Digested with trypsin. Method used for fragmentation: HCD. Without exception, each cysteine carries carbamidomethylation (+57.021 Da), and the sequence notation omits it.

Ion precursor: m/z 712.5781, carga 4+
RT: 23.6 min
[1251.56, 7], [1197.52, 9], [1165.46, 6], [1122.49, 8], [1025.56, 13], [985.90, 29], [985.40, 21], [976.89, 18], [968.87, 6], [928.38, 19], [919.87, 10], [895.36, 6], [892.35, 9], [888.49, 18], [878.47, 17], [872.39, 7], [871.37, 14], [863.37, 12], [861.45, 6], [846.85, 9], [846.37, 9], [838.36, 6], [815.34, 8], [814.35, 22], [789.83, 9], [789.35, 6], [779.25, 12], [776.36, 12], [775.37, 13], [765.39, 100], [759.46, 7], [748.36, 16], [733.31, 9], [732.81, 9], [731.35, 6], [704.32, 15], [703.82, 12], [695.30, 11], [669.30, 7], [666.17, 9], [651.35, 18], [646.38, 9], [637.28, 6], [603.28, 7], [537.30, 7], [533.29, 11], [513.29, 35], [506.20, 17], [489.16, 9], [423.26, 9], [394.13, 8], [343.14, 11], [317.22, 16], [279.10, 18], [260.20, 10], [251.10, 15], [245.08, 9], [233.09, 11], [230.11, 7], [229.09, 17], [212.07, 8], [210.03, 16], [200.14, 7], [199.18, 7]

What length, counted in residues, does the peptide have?
It has 23 residues.

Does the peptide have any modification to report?
No, none to report.

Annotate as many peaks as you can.
765.39 y6
985.90 b16++ isotope
814.35 b13++
985.40 b16++
928.38 b15++
651.35 y5
279.10 b2
976.89 b16-NH3++
229.09 int NN
878.47 y7
506.20 int NNNY
748.36 y6-NH3
251.10 a2
871.37 b14++
863.37 b21+++
343.14 int NNN
919.87 b15-NH3++
260.20 y2
423.26 y3
245.08 int DE
1122.49 b9
394.13 b3
1251.56 b10
537.30 y4
861.45 y7-NH3

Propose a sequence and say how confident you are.
YDDEEDKKVENFDNNNINNNYLK
ID confidence: 0.99